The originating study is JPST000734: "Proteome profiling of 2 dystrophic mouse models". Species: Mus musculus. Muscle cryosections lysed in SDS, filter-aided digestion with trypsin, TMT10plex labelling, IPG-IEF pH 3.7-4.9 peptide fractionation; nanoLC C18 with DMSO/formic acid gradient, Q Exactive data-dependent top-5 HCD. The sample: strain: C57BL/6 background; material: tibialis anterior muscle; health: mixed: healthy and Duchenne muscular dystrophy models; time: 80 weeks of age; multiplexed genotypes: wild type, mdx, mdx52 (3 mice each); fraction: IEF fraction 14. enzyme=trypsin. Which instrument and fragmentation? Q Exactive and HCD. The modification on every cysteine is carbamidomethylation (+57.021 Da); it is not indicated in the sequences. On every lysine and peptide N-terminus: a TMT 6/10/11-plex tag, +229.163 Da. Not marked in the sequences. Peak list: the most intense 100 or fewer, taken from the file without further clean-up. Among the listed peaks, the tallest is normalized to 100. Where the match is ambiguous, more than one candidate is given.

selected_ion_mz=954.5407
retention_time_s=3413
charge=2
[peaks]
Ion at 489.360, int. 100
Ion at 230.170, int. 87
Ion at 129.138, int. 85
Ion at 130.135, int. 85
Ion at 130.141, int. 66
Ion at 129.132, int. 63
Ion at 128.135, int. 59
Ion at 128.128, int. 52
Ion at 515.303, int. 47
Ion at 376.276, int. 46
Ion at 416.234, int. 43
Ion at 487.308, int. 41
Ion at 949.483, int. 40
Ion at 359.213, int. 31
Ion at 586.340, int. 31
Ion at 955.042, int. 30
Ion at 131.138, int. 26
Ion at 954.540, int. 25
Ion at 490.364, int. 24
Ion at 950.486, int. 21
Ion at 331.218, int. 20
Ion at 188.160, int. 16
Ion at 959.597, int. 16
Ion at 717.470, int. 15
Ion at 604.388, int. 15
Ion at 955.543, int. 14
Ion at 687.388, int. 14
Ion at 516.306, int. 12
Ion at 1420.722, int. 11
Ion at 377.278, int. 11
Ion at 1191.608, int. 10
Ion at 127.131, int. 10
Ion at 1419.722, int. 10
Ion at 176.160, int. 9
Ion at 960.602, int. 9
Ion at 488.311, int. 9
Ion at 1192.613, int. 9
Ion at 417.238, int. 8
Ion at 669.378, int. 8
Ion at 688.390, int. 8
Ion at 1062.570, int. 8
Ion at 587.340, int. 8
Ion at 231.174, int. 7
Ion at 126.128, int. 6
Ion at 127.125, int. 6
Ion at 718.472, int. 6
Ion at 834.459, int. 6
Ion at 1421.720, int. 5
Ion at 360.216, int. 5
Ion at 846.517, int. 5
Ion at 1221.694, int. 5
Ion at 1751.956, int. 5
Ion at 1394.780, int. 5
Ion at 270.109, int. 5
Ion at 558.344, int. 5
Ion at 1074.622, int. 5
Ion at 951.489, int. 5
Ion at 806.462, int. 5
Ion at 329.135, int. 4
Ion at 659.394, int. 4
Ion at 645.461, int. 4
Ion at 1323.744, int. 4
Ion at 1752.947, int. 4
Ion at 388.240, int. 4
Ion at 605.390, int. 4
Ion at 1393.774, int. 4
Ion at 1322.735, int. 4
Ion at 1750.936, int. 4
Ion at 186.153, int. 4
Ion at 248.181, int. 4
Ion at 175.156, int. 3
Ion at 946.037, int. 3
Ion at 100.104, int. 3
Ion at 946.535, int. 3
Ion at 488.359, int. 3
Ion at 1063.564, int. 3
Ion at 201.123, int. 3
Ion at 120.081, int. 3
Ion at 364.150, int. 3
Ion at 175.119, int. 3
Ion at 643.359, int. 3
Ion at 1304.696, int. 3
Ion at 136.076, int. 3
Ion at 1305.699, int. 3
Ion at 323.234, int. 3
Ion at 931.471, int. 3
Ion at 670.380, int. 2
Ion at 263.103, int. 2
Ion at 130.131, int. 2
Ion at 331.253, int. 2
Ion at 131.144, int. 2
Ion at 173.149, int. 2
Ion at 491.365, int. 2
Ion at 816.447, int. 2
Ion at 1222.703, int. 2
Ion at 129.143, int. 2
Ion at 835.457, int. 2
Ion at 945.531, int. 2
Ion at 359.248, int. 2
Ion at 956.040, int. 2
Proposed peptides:
1. EGVATFDLELDLK, probability 99%
Monoisotopic mass: 1907.0657 Da
Explained intensity: 94%
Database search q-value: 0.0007
Protein match: Immunoglobulin-like and fibronectin type III domain-containing protein 1 (Igfn1, Q3KNY0)
Position in protein: 386-398
Species: Mus musculus
Observed mass: 1907.067 Da
Peak annotations:
  376.276 y1
  489.360 y2
  604.388 y3
  717.470 y4
  846.517 y5
  959.597 y6
  1074.622 y7
  1221.694 y8
  1322.735 y9
  1393.774 y10
  359.213 b1
  416.234 b2
  515.303 b3
  586.340 b4
  687.388 b5
  834.459 b6
  949.483 b7
  1062.570 b8
  1191.608 b9
  1304.696 b10
  1419.722 b11
  359.248 y1-NH3
  669.378 b5-H2O
  816.447 b6-H2O
  931.471 b7-H2O
  331.218 a1
  388.240 a2
  487.308 a3
  558.344 a4
  659.394 a5
  806.462 a6
  945.531 precursor-H2O^2
  954.540 precursor^2
  263.103 int FD
  364.150 int TFD
  120.081 imm. F
  230.170 cleaved tag
  126.128 reporter ion
  127.125 reporter ion
  127.131 reporter ion
  128.128 reporter ion
  128.135 reporter ion
  129.132 reporter ion
  129.138 reporter ion
  129.143 reporter ion
  130.131 reporter ion
  130.135 reporter ion
  130.141 reporter ion
  131.138 reporter ion
  131.144 reporter ion
  231.174 cleaved tag M+1
  360.216 b1 M+1
  377.278 y1 M+1
  417.238 b2 M+1
  488.311 a3 M+1
  490.364 y2 M+1
  491.365 y2 M+2
  516.306 b3 M+1
  587.340 b4 M+1
  605.390 y3 M+1
  670.380 b5-H2O M+1
  688.390 b5 M+1
  718.472 y4 M+1
  835.457 b6 M+1
  946.037 precursor-H2O^2 M+1
  946.535 precursor-H2O^2 M+2
  950.486 b7 M+1
  951.489 b7 M+2
  955.042 precursor^2 M+1
  955.543 precursor^2 M+2
  956.040 precursor^2 M+3
  960.602 y6 M+1
  1063.564 b8 M+1
  1192.613 b9 M+1
  1222.703 y8 M+1
  1305.699 b10 M+1
  1323.744 y9 M+1
  1394.780 y10 M+1
  1420.722 b11 M+1
  1421.720 b11 M+2